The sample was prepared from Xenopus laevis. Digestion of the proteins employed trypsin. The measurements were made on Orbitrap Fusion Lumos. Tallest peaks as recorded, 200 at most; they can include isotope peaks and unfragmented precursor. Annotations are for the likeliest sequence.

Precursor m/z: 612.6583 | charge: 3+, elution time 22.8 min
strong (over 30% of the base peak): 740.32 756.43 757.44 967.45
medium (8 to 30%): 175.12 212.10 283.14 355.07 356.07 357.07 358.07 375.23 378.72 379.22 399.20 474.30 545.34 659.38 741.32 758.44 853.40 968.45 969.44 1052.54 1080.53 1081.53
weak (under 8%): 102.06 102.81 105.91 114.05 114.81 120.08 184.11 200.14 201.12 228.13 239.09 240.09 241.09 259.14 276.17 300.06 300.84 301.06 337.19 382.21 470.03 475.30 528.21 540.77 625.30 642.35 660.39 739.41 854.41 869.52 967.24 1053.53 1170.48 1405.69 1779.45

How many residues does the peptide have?
Length: 16 residues.

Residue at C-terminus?
Arginine (R).

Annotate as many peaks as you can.
y1 +R (175.12) | y2 +T (276.17) | y3 +V (375.23) | y4 +V (474.30) | y5 +A (545.34) | y6 +N (659.38) | y7 +P (756.43) | y7(2+) (378.72) | y8 +L (869.52) | b1 +(+42.01)-A (114.05) | b3 +ER (399.20) | b5 +PE (625.30) | b6 +D (740.32) | b7 +L (853.40) | b8 +N (967.45) | b9 +L (1080.53) | b9(2+) (540.77) | y2-NH3 (259.14) | y7-NH3 (739.41) | a9 (1052.54) | internal PN-CO (184.11) | internal LN-CO (200.14) | internal VT (201.12) | internal PN (212.10) | internal LN (228.13) | internal PNA (283.14) | internal PNAV (382.21) | Imm-E (102.06) | y7(2+) iso1 (379.22) | y4 iso1 (475.30) | y6 iso1 (660.39) | b6 iso1 (741.32) | y7 iso1 (757.44) | y7 iso2 (758.44) | b7 iso1 (854.41) | b8 iso1 (968.45) | a9 iso1 (1053.53) | b9 iso1 (1081.53)

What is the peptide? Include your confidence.
(+42.01)-AERPEDLNLPNAVVTR
Chance of being right: 99%
Alternative assignments: none close

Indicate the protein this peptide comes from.
DNA polymerase epsilon subunit 3 (pole3.L, Q6WSQ3), residues 2 to 17.

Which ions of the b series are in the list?
b1, b3, b5, b6, b7, b8 and b9.